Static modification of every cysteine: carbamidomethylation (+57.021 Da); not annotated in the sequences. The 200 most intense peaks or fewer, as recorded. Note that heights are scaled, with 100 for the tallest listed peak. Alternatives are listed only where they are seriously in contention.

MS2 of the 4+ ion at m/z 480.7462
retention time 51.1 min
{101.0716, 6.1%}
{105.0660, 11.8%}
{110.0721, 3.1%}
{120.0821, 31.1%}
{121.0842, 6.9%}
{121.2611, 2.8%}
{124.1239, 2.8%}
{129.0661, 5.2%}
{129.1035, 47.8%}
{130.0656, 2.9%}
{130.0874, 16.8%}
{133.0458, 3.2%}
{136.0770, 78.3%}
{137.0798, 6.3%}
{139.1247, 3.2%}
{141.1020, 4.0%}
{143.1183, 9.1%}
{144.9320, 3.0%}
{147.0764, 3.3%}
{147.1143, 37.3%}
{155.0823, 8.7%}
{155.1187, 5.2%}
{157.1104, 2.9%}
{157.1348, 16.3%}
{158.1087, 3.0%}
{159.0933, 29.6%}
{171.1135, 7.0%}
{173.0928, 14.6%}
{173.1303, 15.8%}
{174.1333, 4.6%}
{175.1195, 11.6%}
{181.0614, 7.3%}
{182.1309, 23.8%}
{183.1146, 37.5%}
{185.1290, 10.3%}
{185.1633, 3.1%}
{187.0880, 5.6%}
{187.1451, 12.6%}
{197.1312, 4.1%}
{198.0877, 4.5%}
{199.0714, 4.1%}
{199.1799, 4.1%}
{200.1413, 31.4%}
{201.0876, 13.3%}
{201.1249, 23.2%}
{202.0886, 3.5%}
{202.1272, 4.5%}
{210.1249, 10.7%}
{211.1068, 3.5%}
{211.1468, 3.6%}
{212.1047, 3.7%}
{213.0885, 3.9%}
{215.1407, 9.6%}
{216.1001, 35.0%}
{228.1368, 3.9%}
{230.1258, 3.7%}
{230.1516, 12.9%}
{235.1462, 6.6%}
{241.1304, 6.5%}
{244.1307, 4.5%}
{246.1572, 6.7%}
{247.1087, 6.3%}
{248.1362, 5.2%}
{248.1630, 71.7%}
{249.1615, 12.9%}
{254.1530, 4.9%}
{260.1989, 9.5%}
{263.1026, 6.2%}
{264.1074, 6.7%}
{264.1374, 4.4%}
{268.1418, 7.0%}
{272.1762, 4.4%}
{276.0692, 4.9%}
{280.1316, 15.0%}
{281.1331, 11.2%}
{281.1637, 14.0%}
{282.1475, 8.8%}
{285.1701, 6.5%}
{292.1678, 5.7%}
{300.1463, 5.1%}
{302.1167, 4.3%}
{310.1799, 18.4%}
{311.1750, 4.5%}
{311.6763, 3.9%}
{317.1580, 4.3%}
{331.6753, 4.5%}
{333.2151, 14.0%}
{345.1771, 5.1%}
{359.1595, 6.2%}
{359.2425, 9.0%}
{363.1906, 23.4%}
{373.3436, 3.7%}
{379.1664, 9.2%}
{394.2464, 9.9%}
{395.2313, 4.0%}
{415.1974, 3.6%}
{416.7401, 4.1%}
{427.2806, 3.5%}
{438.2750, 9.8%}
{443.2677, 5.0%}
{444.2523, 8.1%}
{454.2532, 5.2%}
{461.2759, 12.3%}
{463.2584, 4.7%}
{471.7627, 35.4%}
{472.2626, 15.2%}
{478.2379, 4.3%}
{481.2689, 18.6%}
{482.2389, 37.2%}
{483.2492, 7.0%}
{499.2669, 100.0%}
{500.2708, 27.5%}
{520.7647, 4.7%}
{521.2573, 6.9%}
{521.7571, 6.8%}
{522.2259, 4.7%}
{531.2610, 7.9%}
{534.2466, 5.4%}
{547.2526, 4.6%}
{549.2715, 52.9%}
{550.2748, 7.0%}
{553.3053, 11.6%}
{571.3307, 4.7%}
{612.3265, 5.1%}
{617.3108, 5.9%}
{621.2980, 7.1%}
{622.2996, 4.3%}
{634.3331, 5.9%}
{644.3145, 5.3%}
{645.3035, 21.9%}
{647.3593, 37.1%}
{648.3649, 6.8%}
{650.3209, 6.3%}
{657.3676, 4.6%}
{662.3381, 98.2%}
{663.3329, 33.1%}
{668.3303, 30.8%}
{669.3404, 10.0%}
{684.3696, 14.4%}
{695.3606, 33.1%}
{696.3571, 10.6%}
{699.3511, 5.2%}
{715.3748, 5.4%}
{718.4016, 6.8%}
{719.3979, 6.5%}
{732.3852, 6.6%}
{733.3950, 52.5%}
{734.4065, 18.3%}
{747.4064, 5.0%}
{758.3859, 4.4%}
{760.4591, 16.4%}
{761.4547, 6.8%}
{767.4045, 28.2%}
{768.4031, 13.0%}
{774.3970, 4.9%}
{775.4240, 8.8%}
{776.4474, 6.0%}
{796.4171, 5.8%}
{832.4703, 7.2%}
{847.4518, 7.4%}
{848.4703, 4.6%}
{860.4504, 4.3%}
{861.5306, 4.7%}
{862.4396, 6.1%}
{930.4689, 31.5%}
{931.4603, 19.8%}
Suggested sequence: QRVDYISQYVDDKYK - firm
Precursor mass error: +6.9 ppm
Backbone bonds with an ion: 12 of 14
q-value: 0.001
Neutral mass: 1918.956 Da
Residues the ladder does not order: Q1-R2, V3-D4
Annotation: 147.11 -> y1, 310.18 -> y2, 438.28 -> y3, 553.31 -> y4, 668.33 -> y5, 767.40 -> y6, 930.47 -> y7, 285.17 -> b2, 499.27 -> b4, 662.34 -> b5, 331.68 -> b5++, 775.42 -> b6, 862.44 -> b7, 129.10 -> y1-H2O, 130.09 -> y1-NH3, 292.17 -> y2-H2O, 650.32 -> y5-H2O, 520.76 -> y8-H2O++, 521.26 -> y8-NH3++, 268.14 -> b2-NH3, 241.13 -> b4-H2O++, 644.31 -> b5-H2O, 645.30 -> b5-NH3, 758.39 -> b6-NH3, 101.07 -> a1, 359.16 -> int. DDK, 379.17 -> int. SQY, 478.24 -> int. SQYV, 522.23 -> int. DDKY, 136.08 -> Imm-Y, 137.08 -> Imm-Y isotope, 500.27 -> b4 isotope, 521.76 -> y8-NH3++ isotope, 768.40 -> y6 isotope
Probable co-eluting peptide: QVALWDTK/2 at m/z 480.77, with 228.14 -> b2, 248.16 -> y2, 363.19 -> y3, 549.27 -> y4, 733.40 -> y6, 832.47 -> y7

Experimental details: Enzymatic digestion was performed using trypsin. MS instrument: Orbitrap Fusion Lumos | fragmentation: HCD.